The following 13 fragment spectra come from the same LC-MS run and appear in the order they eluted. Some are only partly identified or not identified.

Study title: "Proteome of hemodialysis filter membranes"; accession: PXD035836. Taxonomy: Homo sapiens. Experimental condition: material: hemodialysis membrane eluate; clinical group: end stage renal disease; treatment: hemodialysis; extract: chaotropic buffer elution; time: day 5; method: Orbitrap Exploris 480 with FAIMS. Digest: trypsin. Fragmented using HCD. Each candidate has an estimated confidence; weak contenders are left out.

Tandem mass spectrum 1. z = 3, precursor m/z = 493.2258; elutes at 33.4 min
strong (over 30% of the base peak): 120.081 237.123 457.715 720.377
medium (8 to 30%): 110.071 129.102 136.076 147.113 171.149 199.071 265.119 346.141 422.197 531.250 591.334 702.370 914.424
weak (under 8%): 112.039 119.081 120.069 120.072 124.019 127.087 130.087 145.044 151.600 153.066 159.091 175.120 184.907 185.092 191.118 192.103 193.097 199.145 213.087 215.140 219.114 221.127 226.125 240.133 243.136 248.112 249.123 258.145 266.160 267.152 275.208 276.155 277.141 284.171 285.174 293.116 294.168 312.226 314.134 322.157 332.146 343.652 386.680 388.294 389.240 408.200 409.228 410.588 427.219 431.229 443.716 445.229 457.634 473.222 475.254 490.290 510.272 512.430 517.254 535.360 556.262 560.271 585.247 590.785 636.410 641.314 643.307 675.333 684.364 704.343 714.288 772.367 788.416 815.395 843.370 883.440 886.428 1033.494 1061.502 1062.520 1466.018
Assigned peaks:
147.113  y1 +K
237.123  y4++ +PND
815.395  y7 +VQD
408.200  y7++
886.428  y8 +A
443.716  y8++
1033.494  y9 +F
517.254  y9++
129.102  y1-H2O
130.087  y1-NH3
120.081  immonium F
Peptide: GDSGGAFAVQDPNDK
Estimated confidence: leaning
Precursor neutral mass: 1476.656 Da
Another precursor seems to contribute: TYETTLEK, 2+, precursor 492.75. Ions: b2 265.119, y2 276.155, y3 389.240, y4 490.290, y5 591.334, y6 720.377, y7 883.440

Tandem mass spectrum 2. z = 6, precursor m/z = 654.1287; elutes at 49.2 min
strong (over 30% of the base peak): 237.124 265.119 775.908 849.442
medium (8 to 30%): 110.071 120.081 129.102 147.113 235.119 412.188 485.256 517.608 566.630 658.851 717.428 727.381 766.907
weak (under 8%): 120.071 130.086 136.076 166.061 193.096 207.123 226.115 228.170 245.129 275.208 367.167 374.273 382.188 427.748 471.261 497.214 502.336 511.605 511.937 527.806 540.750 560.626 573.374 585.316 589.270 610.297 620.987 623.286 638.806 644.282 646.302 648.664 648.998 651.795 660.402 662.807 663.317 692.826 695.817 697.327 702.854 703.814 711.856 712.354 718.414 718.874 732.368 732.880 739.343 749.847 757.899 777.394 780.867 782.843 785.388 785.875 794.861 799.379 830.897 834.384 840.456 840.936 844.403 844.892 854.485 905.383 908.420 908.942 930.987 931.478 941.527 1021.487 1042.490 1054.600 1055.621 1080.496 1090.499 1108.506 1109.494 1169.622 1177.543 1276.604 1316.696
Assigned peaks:
147.113  y1 +K
692.826  y12++
749.847  y13++ +N
799.379  y14++ +V
703.814  b11++
782.843  b13++ +SA
129.102  y1-H2O
130.086  y1-NH3
844.403  y7-H2O
110.071  immonium H
120.081  immonium F
136.076  immonium Y
Peptide: HEIDSYDDRFQSADETGQDLVNANHEASDEVREK
Estimated confidence: tentative
Precursor neutral mass: 3918.729 Da

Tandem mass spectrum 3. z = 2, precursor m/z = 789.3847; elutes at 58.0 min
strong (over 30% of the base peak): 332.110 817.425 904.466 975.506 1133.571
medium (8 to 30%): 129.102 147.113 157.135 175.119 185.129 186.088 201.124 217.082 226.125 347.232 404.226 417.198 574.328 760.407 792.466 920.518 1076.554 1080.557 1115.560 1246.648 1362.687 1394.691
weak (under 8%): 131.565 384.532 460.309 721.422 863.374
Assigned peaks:
175.119  y1 +R
404.226  y3 +TQ
574.328  y5 +GL
760.407  y6 +W
817.425  y7 +G
904.466  y8 +S
975.506  y9 +A
1076.554  y10 +T
1133.571  y11 +G
1246.648  y12 +I
217.082  b2 +TD
332.110  b3 +D
1115.560  y11-H2O
Peptide: TDDIGTASGWGLTQR
Estimated confidence: confident
Intensity explained: 64%
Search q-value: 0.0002
Precursor neutral mass: 1576.755 Da
Another precursor seems to contribute: AIANEC(cam)QANFISIK, 2+, precursor 789.90. Ions: y1 147.113, b2 185.129, y3 347.232, y6 721.422, y7 792.466, y8 920.518, y9 1080.557

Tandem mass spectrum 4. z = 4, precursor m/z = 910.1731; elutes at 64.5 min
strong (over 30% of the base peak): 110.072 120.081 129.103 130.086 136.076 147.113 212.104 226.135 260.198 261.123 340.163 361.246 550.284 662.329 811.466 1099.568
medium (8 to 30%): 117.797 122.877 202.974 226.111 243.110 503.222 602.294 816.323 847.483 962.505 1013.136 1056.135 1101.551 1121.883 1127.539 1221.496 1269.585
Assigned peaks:
147.113  y1 +K
260.198  y2 +I
361.246  y3 +T
847.483  y7
962.505  y8 +D
1099.568  y9 +H
550.284  y9++
261.123  b2 +YP
503.222  b4 +NQ
602.294  b5 +V
129.103  y1-H2O
130.086  y1-NH3
243.110  b2-H2O
212.104  int. PN
340.163  int. PNQ
110.072  immonium H
120.081  immonium F
136.076  immonium Y
Peptide: YPNQVYYRPM(ox)DEYSNQNNFVHDC(cam)VNITIK
Estimated confidence: fairly confident
Intensity explained: 68%
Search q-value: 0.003
Precursor neutral mass: 3636.663 Da

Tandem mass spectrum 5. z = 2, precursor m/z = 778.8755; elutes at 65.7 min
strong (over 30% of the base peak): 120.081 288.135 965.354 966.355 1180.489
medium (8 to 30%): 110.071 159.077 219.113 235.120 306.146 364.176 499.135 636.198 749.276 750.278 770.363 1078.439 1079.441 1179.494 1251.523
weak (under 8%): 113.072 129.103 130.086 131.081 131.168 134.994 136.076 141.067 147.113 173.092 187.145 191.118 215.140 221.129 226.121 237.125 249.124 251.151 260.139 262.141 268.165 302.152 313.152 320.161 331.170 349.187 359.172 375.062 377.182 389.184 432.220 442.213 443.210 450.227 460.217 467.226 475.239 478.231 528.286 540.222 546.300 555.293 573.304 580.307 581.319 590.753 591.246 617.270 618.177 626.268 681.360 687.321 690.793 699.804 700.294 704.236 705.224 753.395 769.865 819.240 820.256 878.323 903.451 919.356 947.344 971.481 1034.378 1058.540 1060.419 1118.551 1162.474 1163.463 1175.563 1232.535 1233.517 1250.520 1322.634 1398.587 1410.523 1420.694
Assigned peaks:
475.239  y3 +NWR
687.321  y5 +PD
971.481  y8 +GQV
1118.551  y9 +F
1175.563  y10 +G
1322.634  y11 +F
235.120  b2 +HP
364.176  b3-H2O
313.152  b6-H2O++
377.182  b7-H2O++
769.865  precursor-H2O++
770.363  precursor-NH3++
302.152  int. PFG
110.071  immonium H
120.081  immonium F
Peptide: HPFGFGQVPDNWR
Estimated confidence: confident
Intensity explained: 25%
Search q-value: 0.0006
Precursor neutral mass: 1555.736 Da

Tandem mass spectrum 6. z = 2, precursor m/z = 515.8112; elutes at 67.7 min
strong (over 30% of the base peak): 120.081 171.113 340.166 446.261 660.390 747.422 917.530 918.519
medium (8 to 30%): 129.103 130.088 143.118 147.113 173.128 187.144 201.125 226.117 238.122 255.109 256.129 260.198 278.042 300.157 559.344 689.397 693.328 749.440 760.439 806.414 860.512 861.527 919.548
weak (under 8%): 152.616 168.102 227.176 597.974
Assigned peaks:
147.113  y1 +K
260.198  y2 +L
446.261  y4 +GE
559.344  y5 +L
660.390  y6 +T
747.422  y7 +S
860.512  y8 +L
917.530  y9 +G
171.113  b2 +LG
129.103  y1-H2O
130.088  y1-NH3
143.118  a2
173.128  int. LS-CO
201.125  int. LS
300.157  int. LGE
Peptide: LGLSTLGELK
Estimated confidence: confident
Intensity explained: 57%
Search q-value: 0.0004
Precursor neutral mass: 1029.608 Da

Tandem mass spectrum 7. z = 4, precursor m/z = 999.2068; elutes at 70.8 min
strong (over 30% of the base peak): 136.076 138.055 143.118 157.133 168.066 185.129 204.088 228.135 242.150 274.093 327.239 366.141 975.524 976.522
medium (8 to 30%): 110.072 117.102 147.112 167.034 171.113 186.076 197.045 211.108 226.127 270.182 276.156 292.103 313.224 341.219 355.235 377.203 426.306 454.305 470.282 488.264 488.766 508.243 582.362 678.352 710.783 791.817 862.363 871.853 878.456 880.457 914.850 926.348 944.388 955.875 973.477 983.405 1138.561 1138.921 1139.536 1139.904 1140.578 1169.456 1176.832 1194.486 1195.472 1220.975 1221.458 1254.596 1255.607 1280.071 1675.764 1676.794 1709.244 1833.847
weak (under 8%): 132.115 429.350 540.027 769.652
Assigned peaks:
147.112  y1 +K
276.156  y2 +E
377.203  y3 +T
508.243  y4 +M
678.352  y6 +GL
878.456  y8 +SL
975.524  y9 +P
488.264  y9++
185.129  b2 +LA
242.150  b3 +G
355.235  b4 +I
454.305  b5 +V
582.362  b6 +Q
157.133  a2
327.239  a4
426.306  a5
270.182  int. GIV
341.219  int. IVQ
110.072  immonium H
136.076  immonium Y
488.766  y9++ M+1
Peptide: LAGIVQPNDGQC(cam)HVGSDNHYSASTTMDYPSLGLMTEK
Estimated confidence: fairly confident
Intensity explained: 40%
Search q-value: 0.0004
Precursor neutral mass: 3992.798 Da

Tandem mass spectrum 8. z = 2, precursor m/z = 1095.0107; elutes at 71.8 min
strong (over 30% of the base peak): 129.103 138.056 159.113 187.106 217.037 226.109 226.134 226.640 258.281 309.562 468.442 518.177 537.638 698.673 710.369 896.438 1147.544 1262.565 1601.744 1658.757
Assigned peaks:
710.369  y5
896.438  y6 +W
1147.544  y8 +HN
1262.565  y9 +D
1601.744  y12 +PLE
1658.757  y13 +G
187.106  b2 +SV
159.113  a2
Peptide: SVENTGPLEDHNWPQYFR
Estimated confidence: fairly confident
Intensity explained: 51%
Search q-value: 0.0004
Precursor neutral mass: 2188.007 Da

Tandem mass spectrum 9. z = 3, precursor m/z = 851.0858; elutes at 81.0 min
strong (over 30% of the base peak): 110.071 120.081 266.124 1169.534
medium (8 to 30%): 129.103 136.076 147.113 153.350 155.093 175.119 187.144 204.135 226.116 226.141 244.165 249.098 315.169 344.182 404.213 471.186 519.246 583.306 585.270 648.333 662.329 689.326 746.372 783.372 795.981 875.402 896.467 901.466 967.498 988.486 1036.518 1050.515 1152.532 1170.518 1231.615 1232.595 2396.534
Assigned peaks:
147.113  y1 +K
204.135  y2 +G
404.213  y4 +AE
519.246  y5 +D
746.372  y7 +NI
875.402  y8 +E
988.486  y9 +L
1231.615  y11 +GW
266.124  b2 +HQ
583.306  b5 +AFV
783.372  b7 +AE
896.467  b8 +L
967.498  b9 +A
689.326  b13++
129.103  y1-H2O
315.169  y3-H2O
249.098  b2-NH3
1036.518  b10-H2O
110.071  immonium H
120.081  immonium F
Peptide: HQAFVAELASHEGWLENIDAEGK
Estimated confidence: fairly confident
Intensity explained: 56%
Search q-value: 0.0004
Precursor neutral mass: 2550.236 Da

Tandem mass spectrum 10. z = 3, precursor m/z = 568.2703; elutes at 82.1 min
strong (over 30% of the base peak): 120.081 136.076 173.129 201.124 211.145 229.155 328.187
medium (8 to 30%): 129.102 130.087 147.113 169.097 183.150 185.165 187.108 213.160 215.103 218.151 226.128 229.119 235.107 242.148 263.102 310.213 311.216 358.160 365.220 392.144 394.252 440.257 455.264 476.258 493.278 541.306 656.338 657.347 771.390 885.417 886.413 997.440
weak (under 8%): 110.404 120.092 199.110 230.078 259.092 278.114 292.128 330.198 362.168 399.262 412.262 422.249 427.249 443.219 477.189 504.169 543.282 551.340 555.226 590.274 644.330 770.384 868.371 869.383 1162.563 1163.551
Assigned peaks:
147.113  y1 +K
218.151  y2 +A
365.220  y3 +F
493.278  y4 +Q
656.338  y5 +Y
770.384  y6 +N
885.417  y7 +D
215.103  b2 +VD
328.187  b3 +L
129.102  y1-H2O
130.087  y1-NH3
201.124  y2-NH3
997.440  y8-NH3
187.108  a2
185.165  int. LV-CO
213.160  int. LV
229.119  int. DL
230.078  int. DN
235.107  int. DF-CO
263.102  int. DF
278.114  int. NY
292.128  int. YQ
362.168  int. VDF
392.144  int. DFE
120.081  immonium F
136.076  immonium Y
Peptide: VDLVDFEDNYQFAK
Estimated confidence: confident
Intensity explained: 53%
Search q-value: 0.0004
Precursor neutral mass: 1701.789 Da

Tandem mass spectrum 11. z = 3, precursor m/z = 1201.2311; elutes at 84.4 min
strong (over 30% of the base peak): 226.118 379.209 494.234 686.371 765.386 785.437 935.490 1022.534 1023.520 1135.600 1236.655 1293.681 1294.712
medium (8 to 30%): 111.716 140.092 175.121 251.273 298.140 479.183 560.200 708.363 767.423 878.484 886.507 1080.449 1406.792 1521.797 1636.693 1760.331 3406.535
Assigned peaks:
175.121  y1 +R
379.209  y3 +GF
494.234  y4 +D
708.363  y6 +TL
765.386  y7 +G
878.484  y8 +I
935.490  y9 +G
1022.534  y10 +S
1135.600  y11 +L
1236.655  y12 +T
1293.681  y13 +G
1521.797  y15 +DL
686.371  b6
785.437  b7 +V
1636.693  b15
767.423  b7-H2O
298.140  int. PEA
560.200  int. PEAM(ox)D
Peptide: EVTKEVVTSEDGSDC(cam)PEAM(ox)DLGTLSGIGTLDGFR
Estimated confidence: fairly confident
Intensity explained: 75%
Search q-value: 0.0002
Precursor neutral mass: 3600.671 Da

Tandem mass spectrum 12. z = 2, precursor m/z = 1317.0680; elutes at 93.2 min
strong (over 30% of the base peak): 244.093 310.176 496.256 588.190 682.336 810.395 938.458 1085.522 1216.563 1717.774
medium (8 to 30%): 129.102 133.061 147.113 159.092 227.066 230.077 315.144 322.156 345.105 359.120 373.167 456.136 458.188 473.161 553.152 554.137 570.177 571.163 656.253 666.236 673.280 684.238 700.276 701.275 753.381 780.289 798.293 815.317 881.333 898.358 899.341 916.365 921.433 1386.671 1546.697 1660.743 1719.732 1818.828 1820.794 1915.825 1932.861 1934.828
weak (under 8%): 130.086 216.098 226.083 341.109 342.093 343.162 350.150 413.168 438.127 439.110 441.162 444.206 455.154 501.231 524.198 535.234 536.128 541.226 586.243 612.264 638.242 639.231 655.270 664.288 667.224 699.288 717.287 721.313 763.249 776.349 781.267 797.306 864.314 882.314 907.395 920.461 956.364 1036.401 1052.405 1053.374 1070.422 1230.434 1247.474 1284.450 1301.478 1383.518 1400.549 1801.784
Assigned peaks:
147.113  y1 +K
310.176  y2 +Y
496.256  y3 +W
682.336  y4 +W
810.395  y6 +GA
938.458  y7 +Q
1085.522  y8 +F
1216.563  y9 +M
1386.671  y11 +AV
1546.697  y12 +C(cam)
1660.743  y13 +N
1717.774  y14 +G
1818.828  y15 +T
1932.861  y16 +N
244.093  b2 +DQ
359.120  b3 +D
473.161  b4 +N
588.190  b5 +D
701.275  b6 +L
815.317  b7 +N
916.365  b8 +T
129.102  y1-H2O
130.086  y1-NH3
921.433  y7-NH3
1801.784  y15-NH3
1915.825  y16-NH3
226.083  b2-H2O
227.066  b2-NH3
341.109  b3-H2O
342.093  b3-NH3
455.154  b4-H2O
456.136  b4-NH3
570.177  b5-H2O
571.163  b5-NH3
797.306  b7-H2O
798.293  b7-NH3
898.358  b8-H2O
899.341  b8-NH3
956.364  b9-NH3
1230.434  b11-NH3
1301.478  b12-NH3
1400.549  b13-NH3
216.098  a2
673.280  a6
230.077  int. DN
315.144  int. GAW
322.156  int. WY-CO
343.162  int. NDL
345.105  int. DND
350.150  int. WY
373.167  int. WW
444.206  int. AWW
458.188  int. DNDL
159.092  immonium W
Peptide: DQDNDLNTGNC(cam)AVMFQGAWWYK
Estimated confidence: fairly confident
Intensity explained: 76%
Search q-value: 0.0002
Precursor neutral mass: 2632.121 Da

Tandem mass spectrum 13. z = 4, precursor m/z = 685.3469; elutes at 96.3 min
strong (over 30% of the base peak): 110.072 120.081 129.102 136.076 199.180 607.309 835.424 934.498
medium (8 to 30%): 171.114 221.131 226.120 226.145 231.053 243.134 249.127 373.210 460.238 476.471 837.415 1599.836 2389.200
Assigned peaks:
373.210  y3 +PEK
460.238  y4 +S
607.309  y5 +F
835.424  y7 +DL
934.498  y8 +V
243.134  b2 +IE
129.102  y1-H2O
171.114  int. GL
120.081  immonium F
Peptide: IEDGFSLKEQLQDMGLVDLFSPEK
Estimated confidence: fairly confident
Intensity explained: 53%
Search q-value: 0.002
Precursor neutral mass: 2737.358 Da